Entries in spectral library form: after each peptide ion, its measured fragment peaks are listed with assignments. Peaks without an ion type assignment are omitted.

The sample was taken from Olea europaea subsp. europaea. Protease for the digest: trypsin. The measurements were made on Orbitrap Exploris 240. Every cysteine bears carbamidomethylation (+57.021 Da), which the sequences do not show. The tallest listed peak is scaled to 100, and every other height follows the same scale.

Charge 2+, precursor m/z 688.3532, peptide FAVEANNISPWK
(120.081 100%) <imm(F)>
(129.103 8%) <y1-H2O>
(143.118 17%) <int AV-CO>
(147.113 21%) <y1>
(159.092 7%) <imm(W)>
(171.112 11%) <int AV>
(191.117 61%) <a2>
(201.124 13%) <int IS>
(219.113 97%) <b2>
(229.117 17%) <int VE>
(284.140 18%) <int PW>
(318.182 16%) <b3>
(333.192 13%) <y2>
(430.243 41%) <y3>
(517.282 34%) <y4>
(858.450 17%) <y7>
(859.436 11%) <b8>
(929.488 34%) <y8>
(1058.535 40%) <y9>
(1157.584 16%) <y10>
(1228.623 12%) <y11>
Match confidence: 0.99

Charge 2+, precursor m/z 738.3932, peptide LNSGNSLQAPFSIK
(120.081 13%) <imm(F)>
(129.102 9%) <y1-H2O>
(130.086 8%) <y1-NH3>
(147.113 23%) <y1>
(200.139 18%) <a2>
(211.107 20%) <b2-NH3>
(228.134 59%) <b2>
(241.092 6%) <int NSG-H2O>
(259.104 9%) <int NSG>
(260.198 9%) <y2>
(314.147 8%) <int PFS-H2O>
(315.166 10%) <b3>
(332.161 11%) <int PFS>
(346.136 5%) <int SGNS>
(347.228 22%) <y3>
(373.145 5%) <int NSGN>
(469.205 7%) <b5-NH3>
(486.237 6%) <b5>
(494.299 6%) <y4>
(556.242 5%) <b6-NH3>
(573.344 5%) <y5-H2O>
(591.350 100%) <y5>
(662.387 56%) <y6>
(686.357 5%) <b7>
(772.433 7%) <y7-H2O>
(773.417 23%) <y7-NH3>
(790.445 33%) <y7>
(903.533 29%) <y8>
(990.557 30%) <y9>
(1104.606 16%) <y10>
(1161.623 23%) <y11>
(1198.594 10%) <b12-H2O>
(1248.656 31%) <y12>
(1312.650 12%) <b13-NH3>
(1362.713 5%) <y13>
Match confidence: 0.99

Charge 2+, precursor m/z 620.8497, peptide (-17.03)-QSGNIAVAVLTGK
(305.182 56%) <y3>
(370.136 66%) <b4>
(418.264 40%) <y4>
(455.226 40%) <a5>
(483.222 69%) <b5>
(554.252 27%) <b6>
(588.370 44%) <y6>
(687.442 49%) <y7>
(758.477 100%) <y8>
Match confidence: 0.99

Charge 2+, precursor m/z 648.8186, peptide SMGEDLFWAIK
(120.081 60%) <imm(F)>
(129.102 18%) <y1-H2O>
(130.086 16%) <y1-NH3>
(147.113 39%) <y1>
(159.092 16%) <imm(W)>
(191.085 100%) <a2>
(219.080 31%) <b2>
(260.197 15%) <y2>
(276.101 20%) <b3>
(302.099 10%) <int GED>
(331.234 20%) <y3>
(405.195 13%) <int FWA>
(517.311 21%) <y4>
(664.385 12%) <y5>
(892.496 23%) <y7>
(1078.565 49%) <y9>
Match confidence: 0.99

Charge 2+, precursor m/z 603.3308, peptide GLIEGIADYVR
(136.076 27%) <imm(Y)>
(143.118 47%) <a2>
(171.113 20%) <b2>
(175.119 27%) <y1>
(215.139 19%) <int IE-CO>
(243.135 16%) <int IE>
(257.161 8%) <y2-NH3>
(263.139 14%) <int YV>
(284.197 9%) <b3>
(300.156 20%) <int IEG>
(437.252 32%) <y3>
(552.277 18%) <y4>
(623.317 46%) <y5>
(793.421 100%) <y7>
(904.457 13%) <y8-H2O>
(922.463 93%) <y8>
(1035.547 17%) <y9>
Match confidence: 0.99